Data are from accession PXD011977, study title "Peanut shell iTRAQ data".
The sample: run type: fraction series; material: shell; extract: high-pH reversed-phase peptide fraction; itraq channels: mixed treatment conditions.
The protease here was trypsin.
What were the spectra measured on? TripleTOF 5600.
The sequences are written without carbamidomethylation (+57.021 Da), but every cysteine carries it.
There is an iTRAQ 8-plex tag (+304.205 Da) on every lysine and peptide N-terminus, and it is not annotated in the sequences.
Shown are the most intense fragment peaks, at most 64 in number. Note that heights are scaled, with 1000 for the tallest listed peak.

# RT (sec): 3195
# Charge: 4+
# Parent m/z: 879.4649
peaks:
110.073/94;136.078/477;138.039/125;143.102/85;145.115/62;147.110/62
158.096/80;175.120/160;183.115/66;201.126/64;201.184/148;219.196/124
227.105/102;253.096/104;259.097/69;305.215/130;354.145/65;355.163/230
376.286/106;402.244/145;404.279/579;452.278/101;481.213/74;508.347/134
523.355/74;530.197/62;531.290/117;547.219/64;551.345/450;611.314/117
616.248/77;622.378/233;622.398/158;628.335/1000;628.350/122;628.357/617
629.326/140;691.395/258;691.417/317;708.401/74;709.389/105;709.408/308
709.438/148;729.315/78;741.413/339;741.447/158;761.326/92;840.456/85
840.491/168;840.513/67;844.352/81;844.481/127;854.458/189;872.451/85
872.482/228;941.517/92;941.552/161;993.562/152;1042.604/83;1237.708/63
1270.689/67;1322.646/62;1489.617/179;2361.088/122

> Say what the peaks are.
y1 175.120, y3 402.244, y4 531.290, y5 628.335, y6 741.413, y7 840.491, y8 941.552, y9 1042.604, y11 1270.689, b1 404.279, b2 551.345, b3 622.378, b4 709.408, b5 872.482, y1-NH3 158.096, y5-NH3 611.314, b4-H2O 691.417, b5-H2O 854.458, a1 376.286, a2 523.355, a5 844.481, internal-PEQ 355.163, H immonium 110.073, Y immonium 136.078

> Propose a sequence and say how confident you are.
VFASYPNGYNVDFTHDIDLTTVLPEQVR
ID confidence: 99%

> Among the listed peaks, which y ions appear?
y1, y3, y4, y5, y6, y7, y8, y9 and y11.